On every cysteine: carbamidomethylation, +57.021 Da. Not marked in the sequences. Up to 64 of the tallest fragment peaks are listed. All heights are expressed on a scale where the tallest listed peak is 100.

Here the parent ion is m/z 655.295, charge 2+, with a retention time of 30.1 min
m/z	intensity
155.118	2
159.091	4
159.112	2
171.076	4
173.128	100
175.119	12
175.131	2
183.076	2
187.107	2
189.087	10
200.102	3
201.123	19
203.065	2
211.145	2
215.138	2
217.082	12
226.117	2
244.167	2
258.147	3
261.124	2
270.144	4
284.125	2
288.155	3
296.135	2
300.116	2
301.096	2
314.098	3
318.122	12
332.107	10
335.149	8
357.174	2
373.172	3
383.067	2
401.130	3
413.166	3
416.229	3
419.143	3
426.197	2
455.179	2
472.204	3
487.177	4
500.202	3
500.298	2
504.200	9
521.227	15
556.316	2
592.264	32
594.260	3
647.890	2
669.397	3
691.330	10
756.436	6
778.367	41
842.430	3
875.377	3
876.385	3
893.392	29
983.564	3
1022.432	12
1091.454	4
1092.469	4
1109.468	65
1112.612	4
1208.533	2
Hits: {"TVSEDSVAWCR": "99%"}
Chemical formula: C54H84N16O20S
Calculated mass: 1308.5769 Da
Explained intensity: 83%
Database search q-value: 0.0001
Source protein: Carnitine O-acetyltransferase, mitochondrial (MMYC01_200103, A0A150ASS9)
Precursor neutral mass: 1308.575 Da
Peak assignments: 175.12 is y1; 335.15 is y2; 521.23 is y3; 592.26 is y4; 691.33 is y5; 778.37 is y6; 893.39 is y7; 1022.43 is y8; 1109.47 is y9; 1208.53 is y10; 201.12 is b2; 288.16 is b3; 318.12 is y2-NH3; 504.20 is y3-NH3; 875.38 is y7-H2O; 1091.45 is y9-H2O; 270.14 is b3-H2O; 173.13 is a2; 159.11 is internal-VS-CO; 187.11 is internal-VS; 189.09 is internal-SE-CO; 203.07 is internal-DS; 217.08 is internal-SE; 258.15 is internal-SVA; 314.10 is internal-SED-H2O; 332.11 is internal-SED; 373.17 is internal-DSVA; 419.14 is internal-SEDS; 159.09 is imm(W); 876.39 is y7-H2O M+1

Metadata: The sample derives from Madurella mycetomatis. Madurella mycetomatis grain formation was studied in a Galleria mellonella larval infection model by transcriptomics. The sample: strain: MM55; material: mycelia; treatment: iron limitation; time: 7 days; medium: iron-deplete yeast nitrogen base with glucose and glutamine, pH 6.5; extract: SDS lysate, FASP tryptic digest. Cleaved with trypsin. These are HCD spectra acquired on Q Exactive.